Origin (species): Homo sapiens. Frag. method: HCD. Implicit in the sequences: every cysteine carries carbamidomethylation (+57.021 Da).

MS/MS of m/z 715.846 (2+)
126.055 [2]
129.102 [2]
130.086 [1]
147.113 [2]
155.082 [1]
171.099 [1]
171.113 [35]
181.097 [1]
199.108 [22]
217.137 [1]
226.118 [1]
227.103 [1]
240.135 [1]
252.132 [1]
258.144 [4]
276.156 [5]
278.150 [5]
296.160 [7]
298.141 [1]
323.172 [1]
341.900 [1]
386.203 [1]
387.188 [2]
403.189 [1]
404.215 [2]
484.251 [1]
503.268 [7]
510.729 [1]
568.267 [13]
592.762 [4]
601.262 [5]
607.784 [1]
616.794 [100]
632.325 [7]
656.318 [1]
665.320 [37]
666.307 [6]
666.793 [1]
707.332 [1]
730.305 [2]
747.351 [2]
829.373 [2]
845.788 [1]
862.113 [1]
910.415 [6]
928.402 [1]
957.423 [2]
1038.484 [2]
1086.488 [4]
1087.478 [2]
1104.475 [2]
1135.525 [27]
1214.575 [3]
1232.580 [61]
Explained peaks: y(1) 147.113; y(2) 276.156; y(3) 404.215; y(5) 632.325; y(6) 747.351; y(7) 910.415; y(9) 1135.525; y(9)^2 568.267; y(10) 1232.580; y(10)^2 616.794; y(11)^2 665.320; b(2) 199.108; b(3) 296.160; b(8) 928.402; y(1)-H2O 129.102; y(1)-NH3 130.086; y(2)-H2O 258.144; y(3)-H2O 386.203; y(3)-NH3 387.188; y(10)-H2O 1214.575; y(10)-H2O^2 607.784; y(11)-H2O^2 656.318; b(2)-H2O 181.097; b(3)-H2O 278.150; a(2) 171.113; prec-NH3^2 707.332; internal-PQ 226.118; internal-PPQ 323.172; internal-PPQYD 601.262; internal-PPQYDE 730.305
Match: TPPPQYDEVQEK - 0.99
Calculated monoisotopic mass: 1429.6725 Da
Species: Homo sapiens
Precursor neutral mass: 1429.677 Da